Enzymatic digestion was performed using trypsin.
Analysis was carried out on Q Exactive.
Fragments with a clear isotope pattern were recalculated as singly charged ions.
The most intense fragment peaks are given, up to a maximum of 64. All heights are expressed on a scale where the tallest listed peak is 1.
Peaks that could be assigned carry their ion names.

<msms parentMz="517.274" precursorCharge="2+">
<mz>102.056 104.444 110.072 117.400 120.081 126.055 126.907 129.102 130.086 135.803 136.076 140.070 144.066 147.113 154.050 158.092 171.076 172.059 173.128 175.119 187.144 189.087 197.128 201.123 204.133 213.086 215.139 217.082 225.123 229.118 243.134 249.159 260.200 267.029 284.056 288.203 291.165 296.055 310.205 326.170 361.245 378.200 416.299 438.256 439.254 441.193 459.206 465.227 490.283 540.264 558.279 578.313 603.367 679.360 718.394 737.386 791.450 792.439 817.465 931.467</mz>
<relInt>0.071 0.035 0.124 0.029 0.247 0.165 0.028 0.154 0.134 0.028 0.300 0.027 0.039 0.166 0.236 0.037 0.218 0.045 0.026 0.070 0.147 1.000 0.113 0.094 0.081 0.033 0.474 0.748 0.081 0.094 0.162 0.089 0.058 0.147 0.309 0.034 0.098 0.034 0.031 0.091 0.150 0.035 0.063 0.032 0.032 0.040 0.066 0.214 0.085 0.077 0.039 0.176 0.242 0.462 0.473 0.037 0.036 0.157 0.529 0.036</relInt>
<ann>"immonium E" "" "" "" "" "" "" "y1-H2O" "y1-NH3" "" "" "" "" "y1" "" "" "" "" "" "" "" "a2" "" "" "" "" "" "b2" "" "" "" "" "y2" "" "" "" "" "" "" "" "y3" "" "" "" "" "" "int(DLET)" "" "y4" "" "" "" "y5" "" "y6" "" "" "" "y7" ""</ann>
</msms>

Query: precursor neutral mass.
Computed: 1032.533 Da. Method: (m/z − 1.00728) × 2.

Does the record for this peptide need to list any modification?
No modifications to list.

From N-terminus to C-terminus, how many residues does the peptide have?
Its length is 9 residues.

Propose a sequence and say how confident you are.
1. SEVDLETIK: almost certain

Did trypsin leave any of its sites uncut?
Missed sites: 0.

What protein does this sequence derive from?
Annexin (anxa13, Q6PHG3), residues 276 to 284; the same sequence is also encoded elsewhere (other genes: 1).

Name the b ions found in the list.
b2.